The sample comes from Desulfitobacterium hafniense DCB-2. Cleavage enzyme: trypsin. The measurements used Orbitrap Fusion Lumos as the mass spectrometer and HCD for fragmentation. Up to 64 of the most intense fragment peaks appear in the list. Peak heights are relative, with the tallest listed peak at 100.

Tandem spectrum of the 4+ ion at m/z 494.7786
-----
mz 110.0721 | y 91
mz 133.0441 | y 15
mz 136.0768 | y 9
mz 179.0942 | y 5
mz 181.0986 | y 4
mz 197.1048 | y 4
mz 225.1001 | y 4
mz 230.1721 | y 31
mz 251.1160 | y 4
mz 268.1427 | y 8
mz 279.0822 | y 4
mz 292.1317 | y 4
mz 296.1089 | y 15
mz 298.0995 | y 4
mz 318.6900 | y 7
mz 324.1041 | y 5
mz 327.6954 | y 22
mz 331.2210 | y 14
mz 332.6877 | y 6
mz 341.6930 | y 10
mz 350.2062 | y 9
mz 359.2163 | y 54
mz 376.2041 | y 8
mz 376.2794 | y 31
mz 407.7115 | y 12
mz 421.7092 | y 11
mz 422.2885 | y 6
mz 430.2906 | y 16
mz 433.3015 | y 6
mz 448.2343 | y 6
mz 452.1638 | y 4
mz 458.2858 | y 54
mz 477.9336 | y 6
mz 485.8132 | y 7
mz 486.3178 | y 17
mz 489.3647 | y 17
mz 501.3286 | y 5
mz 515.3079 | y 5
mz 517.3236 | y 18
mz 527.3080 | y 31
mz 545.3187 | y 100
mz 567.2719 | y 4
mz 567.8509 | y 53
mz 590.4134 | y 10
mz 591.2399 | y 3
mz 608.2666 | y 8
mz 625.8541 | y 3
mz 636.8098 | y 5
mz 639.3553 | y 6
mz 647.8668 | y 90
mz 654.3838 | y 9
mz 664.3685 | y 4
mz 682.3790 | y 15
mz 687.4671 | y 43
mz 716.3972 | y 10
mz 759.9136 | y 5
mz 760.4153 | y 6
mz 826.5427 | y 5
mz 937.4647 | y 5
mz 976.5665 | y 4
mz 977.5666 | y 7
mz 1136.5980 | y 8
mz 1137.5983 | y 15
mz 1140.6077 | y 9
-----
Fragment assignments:
110.07	immonium H
133.04	immonium C(cam)
136.08	immonium Y
197.10	int. SH-CO
225.10	int. SH
230.17	cleaved tag
292.13	int. YQ
296.11	int. C(+57.02)Y-CO
298.10	int. HC(+57.02)
324.10	int. C(+57.02)Y
331.22	a1
332.69	b4-H2O^2
341.69	b4^2
359.22	b1
376.28	y1
421.71	b5^2
422.29	y5^2
430.29	a2
448.23	int. YQR
452.16	int. C(+57.02)YQ
458.29	b2
477.93	y9^3
486.32	y6^2
489.36	y2
517.32	a3
527.31	b3-H2O
545.32	b3
567.27	b7^2
567.85	y7^2
590.41	y3
608.27	int. C(+57.02)YQR
636.81	b8-NH3^2
639.36	y8-NH3^2
647.87	y8^2
654.38	a4
664.37	b4-H2O
682.38	b4
687.47	y4
716.40	y9^2
759.91	y10^2
760.42	y10^2 13C
826.54	y5-NH3
Match: (+229.16)-EVSHC(+57.02)YQRPTLK(+229.16), almost certain, 99%
Modifications: a TMT 6/10/11-plex tag on the N-terminus, carbamidomethylation on C5 and a TMT 6/10/11-plex tag on K12 | Elemental formula: C81[13C]8H144N22[15N]2O24S | Calculated monoisotopic mass: 1975.0715 Da | Precursor mass error: +7.0 ppm | Explained intensity: 84% | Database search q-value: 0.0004 | Species: Desulfitobacterium hafniense | Order not fixed by the main ion series: none